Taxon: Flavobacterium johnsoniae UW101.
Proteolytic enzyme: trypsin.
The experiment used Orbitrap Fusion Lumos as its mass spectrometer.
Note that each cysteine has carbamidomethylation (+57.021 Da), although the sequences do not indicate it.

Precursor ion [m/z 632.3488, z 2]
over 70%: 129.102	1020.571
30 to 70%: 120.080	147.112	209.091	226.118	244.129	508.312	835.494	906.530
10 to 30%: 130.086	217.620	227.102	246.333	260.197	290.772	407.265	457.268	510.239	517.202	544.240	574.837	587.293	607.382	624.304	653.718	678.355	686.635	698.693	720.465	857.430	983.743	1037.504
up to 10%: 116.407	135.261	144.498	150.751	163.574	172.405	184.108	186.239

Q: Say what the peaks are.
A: 129.102 -> y1-H2O, 1020.571 -> y9, 226.118 -> b2-H2O, 906.530 -> y8, 147.112 -> y1, 244.129 -> b2, 508.312 -> y4, 835.494 -> y7, 120.080 -> imm(F), 720.465 -> y6, 260.197 -> y2, 407.265 -> y3, 607.382 -> y5, 130.086 -> y1-NH3, 544.240 -> b5, 857.430 -> b8, 574.837 -> y10²⁺, 227.102 -> b2-NH3

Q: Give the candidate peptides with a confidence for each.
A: DKNADIVTFLK
Confidence: very strong, 99%

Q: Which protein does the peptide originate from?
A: Cytochrome c551/c552-like protein (Fjoh_0958, A5FLC7), residues 80 to 90.

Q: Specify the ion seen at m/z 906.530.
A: The ion at m/z 906.530 is y8, corresponding to the last 8 residues (ADIVTFLK), charge 1+.

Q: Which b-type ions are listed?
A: b2, b5 and b8.

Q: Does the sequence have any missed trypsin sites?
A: 1 found, after K2.